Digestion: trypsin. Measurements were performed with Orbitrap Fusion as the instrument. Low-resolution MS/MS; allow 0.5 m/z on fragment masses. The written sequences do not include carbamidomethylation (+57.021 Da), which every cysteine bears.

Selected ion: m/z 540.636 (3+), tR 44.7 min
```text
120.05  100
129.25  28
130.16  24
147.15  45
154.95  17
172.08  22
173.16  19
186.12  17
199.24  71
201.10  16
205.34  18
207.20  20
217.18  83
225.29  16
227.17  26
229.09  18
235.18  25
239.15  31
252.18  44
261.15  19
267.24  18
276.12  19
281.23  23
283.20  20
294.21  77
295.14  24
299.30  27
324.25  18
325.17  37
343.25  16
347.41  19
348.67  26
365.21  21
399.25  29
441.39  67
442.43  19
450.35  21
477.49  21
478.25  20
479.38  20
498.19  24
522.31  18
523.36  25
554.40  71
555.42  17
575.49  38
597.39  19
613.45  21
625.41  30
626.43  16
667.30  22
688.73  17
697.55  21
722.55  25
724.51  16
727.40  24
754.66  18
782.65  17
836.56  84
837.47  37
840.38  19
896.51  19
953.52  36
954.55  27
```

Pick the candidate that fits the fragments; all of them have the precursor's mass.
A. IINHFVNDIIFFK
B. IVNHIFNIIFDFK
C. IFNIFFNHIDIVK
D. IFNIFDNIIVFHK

A, which is IINHFVNDIIFFK. Matched b and y ions by option: 16 for A, 7 for B, 6 for C and 2 for D.

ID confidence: almost certain, 99%
Fragment assignments: 120.05 [imm(F)]; 147.15 [y1]; 199.24 [a2]; 227.17 [b2]; 294.21 [y2]; 324.25 [b3-NH3]; 441.39 [y3]; 442.43 [y3 isotope]; 450.35 [a4]; 477.49 [b8++]; 554.40 [y4]; 555.42 [y4 isotope]; 597.39 [a5]; 625.41 [b5]; 626.43 [b5 isotope]; 667.30 [y5]; 697.55 [y11++]; 724.51 [b6]; 896.51 [y7]; 953.52 [b8]; 954.55 [b8 isotope]